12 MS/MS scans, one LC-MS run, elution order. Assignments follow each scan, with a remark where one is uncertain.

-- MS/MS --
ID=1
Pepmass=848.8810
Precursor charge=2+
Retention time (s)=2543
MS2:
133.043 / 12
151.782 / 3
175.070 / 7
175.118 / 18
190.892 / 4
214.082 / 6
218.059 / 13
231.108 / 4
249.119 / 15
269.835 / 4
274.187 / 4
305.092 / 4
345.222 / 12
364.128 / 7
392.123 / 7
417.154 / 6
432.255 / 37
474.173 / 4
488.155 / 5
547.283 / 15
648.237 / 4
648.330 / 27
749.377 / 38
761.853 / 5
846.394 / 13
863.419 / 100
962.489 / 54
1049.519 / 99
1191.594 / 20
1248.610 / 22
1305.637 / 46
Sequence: not identified

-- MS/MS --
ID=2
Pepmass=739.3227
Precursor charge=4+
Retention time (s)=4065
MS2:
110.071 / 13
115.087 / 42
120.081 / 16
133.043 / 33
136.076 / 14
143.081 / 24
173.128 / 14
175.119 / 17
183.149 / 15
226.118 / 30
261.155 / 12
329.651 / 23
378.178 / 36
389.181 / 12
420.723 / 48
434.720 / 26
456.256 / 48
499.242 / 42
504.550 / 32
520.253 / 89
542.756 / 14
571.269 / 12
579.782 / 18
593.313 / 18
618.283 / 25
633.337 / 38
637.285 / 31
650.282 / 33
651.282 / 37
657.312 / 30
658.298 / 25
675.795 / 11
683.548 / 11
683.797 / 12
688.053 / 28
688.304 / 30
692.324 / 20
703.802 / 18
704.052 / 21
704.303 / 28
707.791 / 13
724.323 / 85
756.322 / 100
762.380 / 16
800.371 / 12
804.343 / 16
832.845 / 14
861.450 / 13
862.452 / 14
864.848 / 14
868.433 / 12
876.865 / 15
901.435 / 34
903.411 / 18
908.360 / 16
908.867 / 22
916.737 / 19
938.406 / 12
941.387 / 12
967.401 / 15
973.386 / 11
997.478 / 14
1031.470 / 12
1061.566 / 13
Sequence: AAPQM[+15.9949]REPIESGC[+57.0215]PDGFQYM[+31.9898]HPTMR
Certainty: 0.25
Also possible: AAPQM[+15.9949]REPIESGC[+57.0215]PDGFQYMHPTM[+31.9898]R (0.15)
Too few site-determining ions to place the modification firmly.
Peaks accounted for, taking the likeliest candidate: y1+ 175.12, y6+ 804.34, y7+ 967.40, y10++ 650.28, y11++ 707.79, y12++ 756.32, y12+++ 504.55, y14++ 864.85, y15++ 908.36, y23++++ 703.80, b2+ 143.08, b7+ 800.37, a2+ 115.09, internal PQM[+15.9949]RE 658.30, immonium H 110.07, immonium F 120.08, immonium C(cam) 133.04, immonium Y 136.08, y23++++ 13C 704.05, y23++++ 13C2 704.30, y15++ 13C 908.87

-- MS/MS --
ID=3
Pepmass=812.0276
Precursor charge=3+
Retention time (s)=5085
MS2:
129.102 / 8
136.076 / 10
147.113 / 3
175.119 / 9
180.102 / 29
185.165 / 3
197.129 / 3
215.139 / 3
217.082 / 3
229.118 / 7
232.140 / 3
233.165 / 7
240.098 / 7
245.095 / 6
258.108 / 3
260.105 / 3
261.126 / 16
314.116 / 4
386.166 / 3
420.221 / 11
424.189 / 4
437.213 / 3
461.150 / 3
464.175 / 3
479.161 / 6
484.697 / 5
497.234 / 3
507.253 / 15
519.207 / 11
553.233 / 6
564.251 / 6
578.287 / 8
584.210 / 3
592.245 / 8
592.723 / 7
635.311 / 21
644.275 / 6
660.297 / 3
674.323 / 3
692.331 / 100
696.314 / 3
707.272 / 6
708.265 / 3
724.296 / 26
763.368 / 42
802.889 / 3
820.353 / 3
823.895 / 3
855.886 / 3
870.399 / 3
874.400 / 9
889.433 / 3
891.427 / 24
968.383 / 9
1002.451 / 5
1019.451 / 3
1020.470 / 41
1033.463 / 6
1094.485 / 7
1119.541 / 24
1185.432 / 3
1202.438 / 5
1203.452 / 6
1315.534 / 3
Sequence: LM[+15.9949]YEGNPM[+31.9898]SMIVEQAGGASSTGR
Certainty: 0.45
Also possible: LM[+15.9949]YEGNPMSM[+31.9898]IVEQAGGASSTGR (0.45)
Too few site-determining ions to place the modification firmly.
Peaks accounted for, taking the likeliest candidate: y1+ 175.12, y2+ 232.14, y4+ 420.22, y5+ 507.25, y6+ 578.29, y7+ 635.31, y8+ 692.33, y9+ 763.37, y10+ 891.43, y11+ 1020.47, y12+ 1119.54, y17++ 855.89, b2+ 261.13, b3+ 424.19, b4+ 553.23, b6+ 724.30, b11+ 1315.53, y8-H2O+ 674.32, y10-NH3+ 874.40, y10-H2O++ 437.21, y11-H2O+ 1002.45, b2-CH4SO+ 197.13, b5-H2O+ 592.25, b6-CH4SO+ 660.30, b6-NH3+ 707.27, b10-NH3+ 1185.43, internal VE 229.12, internal EQ-H2O 240.10, internal EQ 258.11, internal EQAG 386.17, internal YEGN 464.18, internal PM[+31.9898]SM 479.16, immonium Y 136.08

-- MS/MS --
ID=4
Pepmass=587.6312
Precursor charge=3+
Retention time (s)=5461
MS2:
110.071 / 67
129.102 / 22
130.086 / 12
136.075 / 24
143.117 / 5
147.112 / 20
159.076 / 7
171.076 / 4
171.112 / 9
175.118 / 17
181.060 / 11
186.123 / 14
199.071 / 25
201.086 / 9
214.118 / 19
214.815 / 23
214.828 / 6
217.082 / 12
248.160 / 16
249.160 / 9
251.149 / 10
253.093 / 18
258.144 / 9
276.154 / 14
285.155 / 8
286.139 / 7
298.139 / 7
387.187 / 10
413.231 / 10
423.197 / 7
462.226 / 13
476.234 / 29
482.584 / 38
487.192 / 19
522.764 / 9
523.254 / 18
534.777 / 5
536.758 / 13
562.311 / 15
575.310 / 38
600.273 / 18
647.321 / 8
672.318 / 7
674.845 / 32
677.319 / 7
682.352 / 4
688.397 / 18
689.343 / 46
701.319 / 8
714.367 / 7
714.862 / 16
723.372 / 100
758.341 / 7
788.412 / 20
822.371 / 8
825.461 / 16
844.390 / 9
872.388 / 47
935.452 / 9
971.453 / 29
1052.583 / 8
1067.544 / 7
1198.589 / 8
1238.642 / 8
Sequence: DAYHITGNVVNVAEEK picked at isotope +2
Certainty: 0.99
Formula: C76H119N21O27
Peaks accounted for: y1+ 147.11, y2+ 276.15, y4+ 476.23, y6+ 689.34, y7+ 788.41, b4+ 487.19, b5+ 600.27, b6+ 701.32, b7+ 758.34, b8+ 872.39, b9+ 971.45, y1-H2O+ 129.10, y1-NH3+ 130.09, y2-H2O+ 258.14, y3-H2O+ 387.19, y6-NH3+ 672.32, a2+ 159.08, a8+ 844.39, internal VA-CO 143.12, internal VA 171.11, internal NV-CO 186.12, internal AE 201.09, internal NV 214.12, internal HI 251.15, internal NVA 285.16, immonium H 110.07, immonium Y 136.08

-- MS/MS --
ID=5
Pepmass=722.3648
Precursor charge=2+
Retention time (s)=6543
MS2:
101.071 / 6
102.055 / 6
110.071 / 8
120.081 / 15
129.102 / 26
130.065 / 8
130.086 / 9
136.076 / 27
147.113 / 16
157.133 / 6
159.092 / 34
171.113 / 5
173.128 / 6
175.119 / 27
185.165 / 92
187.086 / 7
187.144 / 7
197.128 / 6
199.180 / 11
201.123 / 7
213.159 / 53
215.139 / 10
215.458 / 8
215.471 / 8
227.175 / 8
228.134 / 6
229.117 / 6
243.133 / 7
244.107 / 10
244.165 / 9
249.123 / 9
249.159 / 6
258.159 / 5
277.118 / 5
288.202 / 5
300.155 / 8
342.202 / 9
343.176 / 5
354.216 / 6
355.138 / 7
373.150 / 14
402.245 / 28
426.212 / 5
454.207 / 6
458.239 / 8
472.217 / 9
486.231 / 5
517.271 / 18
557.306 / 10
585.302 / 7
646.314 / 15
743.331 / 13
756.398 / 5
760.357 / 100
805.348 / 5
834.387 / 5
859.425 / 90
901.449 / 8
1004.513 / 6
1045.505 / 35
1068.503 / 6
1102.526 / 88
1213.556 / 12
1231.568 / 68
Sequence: no confident match

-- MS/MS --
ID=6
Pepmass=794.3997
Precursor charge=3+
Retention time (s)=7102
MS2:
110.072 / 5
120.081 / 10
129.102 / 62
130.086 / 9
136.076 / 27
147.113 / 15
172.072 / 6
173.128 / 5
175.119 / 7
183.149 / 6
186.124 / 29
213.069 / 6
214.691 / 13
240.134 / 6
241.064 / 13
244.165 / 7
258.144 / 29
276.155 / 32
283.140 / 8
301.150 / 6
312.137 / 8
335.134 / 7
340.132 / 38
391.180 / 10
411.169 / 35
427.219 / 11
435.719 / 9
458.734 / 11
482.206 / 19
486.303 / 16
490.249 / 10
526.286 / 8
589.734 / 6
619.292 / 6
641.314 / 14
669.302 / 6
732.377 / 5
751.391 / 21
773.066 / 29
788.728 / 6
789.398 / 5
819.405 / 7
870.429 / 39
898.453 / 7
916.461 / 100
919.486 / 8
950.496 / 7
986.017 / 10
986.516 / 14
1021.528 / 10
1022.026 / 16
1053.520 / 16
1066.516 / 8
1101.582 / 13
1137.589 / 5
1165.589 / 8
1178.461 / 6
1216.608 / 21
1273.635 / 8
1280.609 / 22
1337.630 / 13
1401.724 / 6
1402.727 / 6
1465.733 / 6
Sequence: C[+39.9949]PVAAIRPAM[+15.9949]VDGKPSLEVDEK
Certainty: 0.75
Peaks accounted for: y1+ 147.11, y2+ 276.16, y3+ 391.18, y4+ 490.25, y5+ 619.29, y6+ 732.38, y7+ 819.41, y8+ 916.46, y8++ 458.73, y10+ 1101.58, y11+ 1216.61, y17++ 950.50, y18++ 986.02, y19++ 1021.53, b2+ 241.06, b3+ 340.13, b4+ 411.17, b5+ 482.21, b7+ 751.39, b9+ 919.49, b10+ 1066.52, b11+ 1165.59, b12+ 1280.61, b13+ 1337.63, b14+ 1465.73, b20++ 1053.52, y1-H2O+ 129.10, y1-NH3+ 130.09, y2-H2O+ 258.14, y8-H2O+ 898.45, b13-CH4SO+ 1273.64, b14-CH4SO+ 1401.72, a2+ 213.07, a3+ 312.14, a11+ 1137.59, parent-CH4SO+++ 773.07, parent-NH3+++ 788.73, internal GK 186.12, internal DGK 301.15, internal PSLE 427.22, internal PSLEV 526.29, internal PSLEVD 641.31, y18++ 13C 986.52, y19++ 13C 1022.03, b14-CH4SO+ 13C 1402.73

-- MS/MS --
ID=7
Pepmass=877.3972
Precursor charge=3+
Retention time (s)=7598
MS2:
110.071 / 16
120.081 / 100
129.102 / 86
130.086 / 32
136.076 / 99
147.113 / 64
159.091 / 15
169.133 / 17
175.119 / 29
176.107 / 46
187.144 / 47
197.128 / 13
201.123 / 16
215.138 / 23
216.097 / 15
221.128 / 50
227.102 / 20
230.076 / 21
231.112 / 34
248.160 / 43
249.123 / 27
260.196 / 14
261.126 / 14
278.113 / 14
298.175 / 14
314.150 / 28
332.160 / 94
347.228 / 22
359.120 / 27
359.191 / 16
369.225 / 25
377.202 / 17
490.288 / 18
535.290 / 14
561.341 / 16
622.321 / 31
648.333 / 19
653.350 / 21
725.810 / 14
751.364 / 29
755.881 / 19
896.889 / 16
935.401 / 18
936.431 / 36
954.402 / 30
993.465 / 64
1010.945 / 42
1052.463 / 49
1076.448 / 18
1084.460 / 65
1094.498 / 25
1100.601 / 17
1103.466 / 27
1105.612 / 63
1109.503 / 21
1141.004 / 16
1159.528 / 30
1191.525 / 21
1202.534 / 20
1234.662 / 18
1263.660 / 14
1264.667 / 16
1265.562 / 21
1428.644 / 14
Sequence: FTTIM[+15.9949]LDNEVYGNTGGQESGMSIK with a sodium ion in place of a proton (+21.982 Da); the site is not settled
Certainty: 0.90
Peaks accounted for: y1+ 147.11, y2+ 260.20, y3+ 347.23, y5+ 535.29, y6+ 622.32, y7+ 751.36, y10+ 993.47, y14+ 1428.64, y17++ 896.89, y18++ 954.40, y19++ 1010.95, y20++ 1084.46, y21++ 1141.00, y22++ 1191.53, b2+ 249.12, b9+ 1103.47, b10+ 1202.53, y1-H2O+ 129.10, y1-NH3+ 130.09, y20-CH4SO++ 1052.46, y22-CH4SO++ 1159.53, b2-H2O+ 231.11, b3-H2O+ 332.16, a2+ 221.13, internal TI-CO 187.14, internal TI-H2O 197.13, internal SI 201.12, internal TI 215.14, internal NT 216.10, internal DN 230.08, internal IM[+15.9949] 261.13, immonium F 120.08, immonium Y 136.08

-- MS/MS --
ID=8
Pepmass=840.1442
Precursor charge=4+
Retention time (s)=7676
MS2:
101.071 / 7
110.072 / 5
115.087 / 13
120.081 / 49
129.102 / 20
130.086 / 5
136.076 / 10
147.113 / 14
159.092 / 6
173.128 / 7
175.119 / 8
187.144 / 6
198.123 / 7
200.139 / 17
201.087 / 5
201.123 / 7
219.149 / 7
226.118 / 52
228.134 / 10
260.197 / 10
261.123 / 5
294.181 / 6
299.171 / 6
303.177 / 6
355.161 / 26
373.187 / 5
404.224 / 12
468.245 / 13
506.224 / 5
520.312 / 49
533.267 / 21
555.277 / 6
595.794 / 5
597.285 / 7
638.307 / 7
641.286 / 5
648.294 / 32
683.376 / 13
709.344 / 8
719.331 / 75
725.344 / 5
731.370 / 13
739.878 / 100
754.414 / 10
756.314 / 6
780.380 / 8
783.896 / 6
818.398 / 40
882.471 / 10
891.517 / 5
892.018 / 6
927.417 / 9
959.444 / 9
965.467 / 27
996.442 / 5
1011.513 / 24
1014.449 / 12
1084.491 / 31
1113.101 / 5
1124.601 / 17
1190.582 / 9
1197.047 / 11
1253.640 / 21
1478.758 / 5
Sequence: no reliable match

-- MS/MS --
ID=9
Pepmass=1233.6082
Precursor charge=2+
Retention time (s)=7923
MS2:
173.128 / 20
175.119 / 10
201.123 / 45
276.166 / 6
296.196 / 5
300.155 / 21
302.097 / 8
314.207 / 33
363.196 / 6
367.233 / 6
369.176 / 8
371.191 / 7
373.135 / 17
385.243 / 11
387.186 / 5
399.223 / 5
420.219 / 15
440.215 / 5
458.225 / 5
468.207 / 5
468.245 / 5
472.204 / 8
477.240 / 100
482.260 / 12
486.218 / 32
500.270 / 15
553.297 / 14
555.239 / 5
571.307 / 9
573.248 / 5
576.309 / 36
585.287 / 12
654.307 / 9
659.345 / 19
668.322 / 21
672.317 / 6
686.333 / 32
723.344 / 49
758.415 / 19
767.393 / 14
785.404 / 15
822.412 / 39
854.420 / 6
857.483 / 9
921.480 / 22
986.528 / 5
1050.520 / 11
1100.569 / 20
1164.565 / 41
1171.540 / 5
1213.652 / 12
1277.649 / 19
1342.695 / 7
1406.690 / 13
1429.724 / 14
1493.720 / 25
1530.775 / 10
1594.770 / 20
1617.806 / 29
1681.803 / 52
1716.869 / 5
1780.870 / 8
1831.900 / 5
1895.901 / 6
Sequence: SVLADADVTTSEIN[+0.9840]EIVMVGGSTR picked at isotope +1
Certainty: 0.90
Formula: C102H173N27O41S
Peaks accounted for: y1+ 175.12, y2+ 276.17, y3+ 363.20, y4+ 420.22, y5+ 477.24, y6+ 576.31, b7+ 672.32, b5-H2O+ 468.25, b7-H2O+ 654.31, b9-H2O+ 854.42, b12-H2O+ 1171.54

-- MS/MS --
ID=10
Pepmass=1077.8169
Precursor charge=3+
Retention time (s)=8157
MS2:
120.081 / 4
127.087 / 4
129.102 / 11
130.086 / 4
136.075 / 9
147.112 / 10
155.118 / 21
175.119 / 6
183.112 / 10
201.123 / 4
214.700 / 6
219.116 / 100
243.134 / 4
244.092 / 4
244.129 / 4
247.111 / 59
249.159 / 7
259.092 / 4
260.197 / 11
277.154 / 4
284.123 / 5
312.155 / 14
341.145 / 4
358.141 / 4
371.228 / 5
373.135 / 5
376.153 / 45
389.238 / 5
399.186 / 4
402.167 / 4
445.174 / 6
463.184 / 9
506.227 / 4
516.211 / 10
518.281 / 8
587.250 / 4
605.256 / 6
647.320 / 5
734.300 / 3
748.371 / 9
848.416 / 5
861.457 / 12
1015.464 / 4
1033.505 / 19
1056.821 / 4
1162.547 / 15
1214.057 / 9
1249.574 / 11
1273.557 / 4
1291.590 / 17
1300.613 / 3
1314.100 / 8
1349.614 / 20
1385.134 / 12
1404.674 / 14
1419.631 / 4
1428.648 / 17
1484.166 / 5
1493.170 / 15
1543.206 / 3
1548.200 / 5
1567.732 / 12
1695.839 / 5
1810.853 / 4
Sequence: M[+15.9949]VESAAEANEELMDKYLEEGDLSE[+14.0157]EEIK
Certainty: 0.65
Peaks accounted for: y1+ 147.11, y2+ 260.20, y3+ 389.24, y4+ 518.28, y6+ 748.37, y7+ 861.46, y9+ 1033.51, y10+ 1162.55, y11+ 1291.59, y12+ 1404.67, y13+ 1567.73, y14+ 1695.84, y14++ 848.42, y15+ 1810.85, y20++ 1214.06, y21++ 1249.57, y22++ 1314.10, y23++ 1349.61, y24++ 1385.13, y25++ 1428.65, y26++ 1493.17, b2+ 247.11, b3+ 376.15, b4+ 463.18, b6+ 605.26, b7+ 734.30, y1-H2O+ 129.10, y1-NH3+ 130.09, y3-H2O+ 371.23, y25-H2O++ 1419.63, y26-H2O++ 1484.17, b2-CH4SO+ 183.11, b3-CH4SO+ 312.16, b3-H2O+ 358.14, b4-CH4SO+ 399.19, b4-H2O+ 445.17, b5-H2O+ 516.21, b6-H2O+ 587.25, a2+ 219.12, internal LS 201.12, internal EL 243.13, internal NE 244.09, internal DK 244.13, internal YL-CO 249.16, internal EE 259.09, internal YL 277.15, internal NEE 373.14, immonium Y 136.08

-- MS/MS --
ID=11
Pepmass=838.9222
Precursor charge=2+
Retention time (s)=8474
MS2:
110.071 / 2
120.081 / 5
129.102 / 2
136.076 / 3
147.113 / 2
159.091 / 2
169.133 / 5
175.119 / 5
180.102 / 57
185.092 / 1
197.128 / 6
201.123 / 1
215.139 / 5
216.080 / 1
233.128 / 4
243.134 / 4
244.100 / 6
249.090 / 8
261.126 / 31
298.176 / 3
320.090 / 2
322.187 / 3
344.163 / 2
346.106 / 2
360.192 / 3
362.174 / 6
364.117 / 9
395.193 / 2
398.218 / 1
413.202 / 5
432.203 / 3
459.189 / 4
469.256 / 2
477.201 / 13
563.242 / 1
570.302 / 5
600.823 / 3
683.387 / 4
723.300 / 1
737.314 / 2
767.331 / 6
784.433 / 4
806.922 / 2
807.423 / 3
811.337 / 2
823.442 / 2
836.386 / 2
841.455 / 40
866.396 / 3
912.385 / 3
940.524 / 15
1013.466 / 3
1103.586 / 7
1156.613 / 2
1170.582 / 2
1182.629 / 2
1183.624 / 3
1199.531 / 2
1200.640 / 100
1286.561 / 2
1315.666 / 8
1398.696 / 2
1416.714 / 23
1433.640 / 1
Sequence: no peptide assigned

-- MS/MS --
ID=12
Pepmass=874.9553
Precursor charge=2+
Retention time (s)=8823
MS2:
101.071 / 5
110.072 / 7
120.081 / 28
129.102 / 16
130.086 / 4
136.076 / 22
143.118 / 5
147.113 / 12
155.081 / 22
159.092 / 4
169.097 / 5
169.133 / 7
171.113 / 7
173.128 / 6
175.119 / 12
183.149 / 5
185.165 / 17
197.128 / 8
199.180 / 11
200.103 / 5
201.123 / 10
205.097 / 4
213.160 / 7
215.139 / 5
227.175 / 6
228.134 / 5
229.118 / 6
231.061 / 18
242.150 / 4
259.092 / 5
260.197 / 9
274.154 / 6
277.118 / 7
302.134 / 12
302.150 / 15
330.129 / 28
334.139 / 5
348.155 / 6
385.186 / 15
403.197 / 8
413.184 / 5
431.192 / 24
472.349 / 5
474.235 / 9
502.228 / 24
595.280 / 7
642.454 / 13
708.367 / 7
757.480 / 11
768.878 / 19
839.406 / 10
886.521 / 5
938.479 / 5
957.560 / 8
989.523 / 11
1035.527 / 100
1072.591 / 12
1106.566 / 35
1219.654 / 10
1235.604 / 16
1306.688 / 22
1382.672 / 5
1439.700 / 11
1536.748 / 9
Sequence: LVPGFEAPVMLAYS[+27.9949]AR
Certainty: 0.80
Peaks accounted for: y1+ 175.12, y5+ 595.28, y6+ 708.37, y7+ 839.41, y8+ 938.48, y9+ 1035.53, y10+ 1106.57, y11+ 1235.60, y12+ 1382.67, y13+ 1439.70, y14+ 1536.75, y14++ 768.88, b2+ 213.16, a2+ 185.17, internal PG 155.08, internal AP 169.10, internal VP-CO 169.13, internal VP 197.13, internal GF 205.10, internal FE 277.12, internal PGF 302.15, internal GFE 334.14, internal FEA 348.16, internal PGFE 431.19, internal PGFEA 502.23, immonium F 120.08, immonium Y 136.08

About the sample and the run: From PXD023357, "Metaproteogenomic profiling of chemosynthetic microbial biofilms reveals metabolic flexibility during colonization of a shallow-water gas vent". Conditions of this sample: organism: microbial mat metagenome (Epsilon- and Gammaproteobacteria); material: filamentous microbial biofilm; setting: shallow-water marine gas vent, about 3 m depth; extract: total protein, Laemmli buffer and urea, in-gel trypsin digest; method: label-free nanoLC-MS/MS, C18, Q Exactive HF, data-dependent acquisition. The protein sample was treated with trypsin for digestion.